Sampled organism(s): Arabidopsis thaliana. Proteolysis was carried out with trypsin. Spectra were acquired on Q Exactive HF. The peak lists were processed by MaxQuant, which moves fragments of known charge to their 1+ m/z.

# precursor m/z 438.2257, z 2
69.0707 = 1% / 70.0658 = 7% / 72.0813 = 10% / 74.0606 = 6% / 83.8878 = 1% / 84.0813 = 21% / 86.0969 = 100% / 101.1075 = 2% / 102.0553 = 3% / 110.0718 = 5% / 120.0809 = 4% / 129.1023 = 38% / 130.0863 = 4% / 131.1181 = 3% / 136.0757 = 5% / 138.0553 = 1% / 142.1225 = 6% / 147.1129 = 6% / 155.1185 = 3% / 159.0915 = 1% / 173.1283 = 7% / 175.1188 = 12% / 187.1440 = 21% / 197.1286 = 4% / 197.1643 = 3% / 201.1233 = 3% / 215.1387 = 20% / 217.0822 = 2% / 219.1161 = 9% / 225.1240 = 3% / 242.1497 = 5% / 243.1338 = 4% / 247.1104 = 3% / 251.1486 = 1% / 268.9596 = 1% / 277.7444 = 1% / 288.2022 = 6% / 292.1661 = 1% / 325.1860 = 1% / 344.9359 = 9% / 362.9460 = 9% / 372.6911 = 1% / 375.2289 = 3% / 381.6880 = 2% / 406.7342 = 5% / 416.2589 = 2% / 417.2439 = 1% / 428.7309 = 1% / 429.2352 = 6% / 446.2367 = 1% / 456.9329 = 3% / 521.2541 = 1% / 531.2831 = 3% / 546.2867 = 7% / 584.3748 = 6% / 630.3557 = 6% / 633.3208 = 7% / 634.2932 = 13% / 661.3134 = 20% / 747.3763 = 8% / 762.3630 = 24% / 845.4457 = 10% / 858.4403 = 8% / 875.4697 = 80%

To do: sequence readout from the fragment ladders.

Given a precursor m/z of 438.2257 and a charge of 2+, the neutral mass equals 874.437 Da.

The y series is read from the C-terminus and starts from water plus a proton (19.018):
y1 175.1188: +156.1010 = R
y2 288.2022: +113.0834 = L/I
y3 417.2439: +129.0417 = E
y4 546.2867: +129.0428 = E
y5 661.3134: +115.0267 = D
y6 762.3630: +101.0496 = T
How far from the last y ion to MH+? 113.08 = L/I

The peptide comes out as ITDEELR, calculated mass 874.440 Da. Note that the steps do not separate L from I.

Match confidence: secure
Explained peaks: [(74.0606, "T immonium"), (86.0969, "L/I immonium"), (102.0553, "E immonium"), (175.1188, "y1"), (187.1440, "a2"), (197.1286, "b2-H2O"), (215.1387, "b2"), (288.2022, "y2"), (381.6880, "y6++"), (417.2439, "y3"), (546.2867, "y4"), (661.3134, "y5"), (762.3630, "y6")]